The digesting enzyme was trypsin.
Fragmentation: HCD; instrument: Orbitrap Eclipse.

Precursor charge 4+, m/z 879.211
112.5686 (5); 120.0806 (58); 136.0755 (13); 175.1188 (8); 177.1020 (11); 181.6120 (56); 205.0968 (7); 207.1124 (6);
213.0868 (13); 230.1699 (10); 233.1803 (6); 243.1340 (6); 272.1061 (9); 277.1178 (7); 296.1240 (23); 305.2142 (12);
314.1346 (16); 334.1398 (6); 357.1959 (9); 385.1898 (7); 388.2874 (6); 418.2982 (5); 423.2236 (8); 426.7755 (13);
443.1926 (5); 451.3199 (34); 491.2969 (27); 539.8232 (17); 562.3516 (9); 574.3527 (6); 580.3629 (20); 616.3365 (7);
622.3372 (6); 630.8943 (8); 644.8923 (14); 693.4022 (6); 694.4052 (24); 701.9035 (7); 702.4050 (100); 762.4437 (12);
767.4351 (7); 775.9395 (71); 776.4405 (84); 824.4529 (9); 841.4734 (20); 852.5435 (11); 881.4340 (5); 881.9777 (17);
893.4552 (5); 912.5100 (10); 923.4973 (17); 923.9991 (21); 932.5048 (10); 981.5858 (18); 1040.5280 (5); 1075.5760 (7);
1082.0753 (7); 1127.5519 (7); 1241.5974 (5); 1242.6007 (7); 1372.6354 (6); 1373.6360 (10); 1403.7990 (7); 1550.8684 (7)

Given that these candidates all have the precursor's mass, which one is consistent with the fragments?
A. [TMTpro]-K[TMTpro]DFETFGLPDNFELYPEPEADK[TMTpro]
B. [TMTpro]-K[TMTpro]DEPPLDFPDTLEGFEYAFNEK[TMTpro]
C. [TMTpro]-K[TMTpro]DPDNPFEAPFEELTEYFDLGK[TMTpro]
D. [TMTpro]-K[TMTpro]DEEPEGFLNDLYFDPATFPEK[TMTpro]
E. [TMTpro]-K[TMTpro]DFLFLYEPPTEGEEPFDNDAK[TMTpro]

B, namely [TMTpro]-K[TMTpro]DEPPLDFPDTLEGFEYAFNEK[TMTpro].

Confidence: very strong, 99%
Fragment matches: 120.0806 [immonium F], 136.0755 [immonium Y], 177.1020 [int. GF-CO], 205.0968 [int. GF], 213.0868 [int. PD], 243.1340 [int. LE], 277.1178 [int. FE], 296.1240 [int. PDT-H2O], 305.2142 [cleaved tag], 314.1346 [int. PDT], 334.1398 [int. EGF], 423.2236 [int. PPLD], 426.7755 [b2^2], 451.3199 [y1], 491.2969 [b3^2], 539.8232 [b4^2], 562.3516 [y2-H2O], 580.3629 [y2], 644.8923 [b6^2], 693.4022 [b7-H2O^2], 694.4052 [y3], 702.4050 [b7^2], 775.9395 [b8^2], 776.4405 [b8^2 13C], 841.4734 [y4], 852.5435 [b2], 881.9777 [b10^2], 912.5100 [y5], 923.4973 [b11-H2O^2], 923.9991 [b11-H2O^2 13C], 932.5048 [b11^2], 981.5858 [b3], 1075.5760 [y6], 1082.0753 [b14^2], 1403.7990 [b7], 1550.8684 [b8]